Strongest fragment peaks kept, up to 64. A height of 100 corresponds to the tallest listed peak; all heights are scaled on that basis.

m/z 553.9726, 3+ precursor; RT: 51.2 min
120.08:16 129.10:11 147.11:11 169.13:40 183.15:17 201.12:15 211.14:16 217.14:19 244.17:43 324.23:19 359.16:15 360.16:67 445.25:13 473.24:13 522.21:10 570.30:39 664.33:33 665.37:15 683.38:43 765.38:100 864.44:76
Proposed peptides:
1. LMDIPLIVTEQYPK - 99%
Calculated mass: 1658.8953 Da
Intensity explained: 90%
Backbone bonds with an ion: 9 of 13
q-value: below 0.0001
Protein: Isochorismatase domain-containing protein 1 (NEZAVI_LOCUS9202, A0A9P0HD56)
Organism: Nezara viridula
Observed mass: 1658.896 Da
Residues whose order the peaks leave open: L1-D3, E10-Y12
Matched peaks: 147.11 [y1], 244.17 [y2], 664.33 [y5], 765.38 [y6], 864.44 [y7], 360.16 [b3], 473.24 [b4], 570.30 [b5], 683.38 [b6], 129.10 [y1-H2O], 665.37 [b6-H2O], 217.14 [a2], 445.25 [a4], 183.15 [int IP-CO], 201.12 [int VT], 211.14 [int IP], 324.23 [int IPL], 359.16 [int TEQ]

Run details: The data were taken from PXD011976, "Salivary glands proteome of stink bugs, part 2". The sample was prepared from Nezara viridula. Conditions of this sample: material: salivary glands; sex and stage: mature female; extract: soluble protein extract, trypsin digest. Protease for the digest: trypsin. These spectra were measured on Q Exactive Plus.